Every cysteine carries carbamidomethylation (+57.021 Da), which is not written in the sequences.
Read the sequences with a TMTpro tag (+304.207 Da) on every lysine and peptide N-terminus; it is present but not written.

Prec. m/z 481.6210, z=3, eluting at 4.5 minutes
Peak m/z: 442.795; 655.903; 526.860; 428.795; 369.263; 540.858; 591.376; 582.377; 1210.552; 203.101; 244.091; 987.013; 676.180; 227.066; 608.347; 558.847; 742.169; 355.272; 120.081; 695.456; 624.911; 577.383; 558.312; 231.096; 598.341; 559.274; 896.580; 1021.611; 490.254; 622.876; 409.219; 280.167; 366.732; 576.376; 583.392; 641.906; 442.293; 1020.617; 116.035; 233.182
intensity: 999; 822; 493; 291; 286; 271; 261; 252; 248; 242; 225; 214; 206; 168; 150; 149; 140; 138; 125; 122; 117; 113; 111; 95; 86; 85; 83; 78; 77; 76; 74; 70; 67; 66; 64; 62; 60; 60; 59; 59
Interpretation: KFPVTEN
Confidence: highly likely
Alternatives: none in contention
Mods: only the fixed ones; Formula: C54[13C]14H109N11[15N]4O18; Precursor error: -1.0 ppm; Bond coverage: 5 of 6; Protein's organism: Homo sapiens; Measured neutral mass: 1441.841 Da
Peak labels: y5 at 559.27 | b1++ at 369.26 | b2++ at 442.80 | b4++ at 540.86 | b5++ at 591.38 | b6++ at 655.90 | y1-NH3 at 116.04 | y2-H2O at 244.09 | b5-H2O++ at 582.38 | internal TE-CO at 203.10 | internal TE at 231.10 | Imm-F at 120.08

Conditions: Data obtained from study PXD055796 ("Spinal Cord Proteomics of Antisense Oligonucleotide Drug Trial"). The sample originates from Homo sapiens. Sample details: run type: fraction series; material: spinal cord tissue; extract: high-pH reversed-phase peptide fraction; fraction: 05. The sample was digested using trypsin. Data were collected with HCD fragmentation on Orbitrap Astral.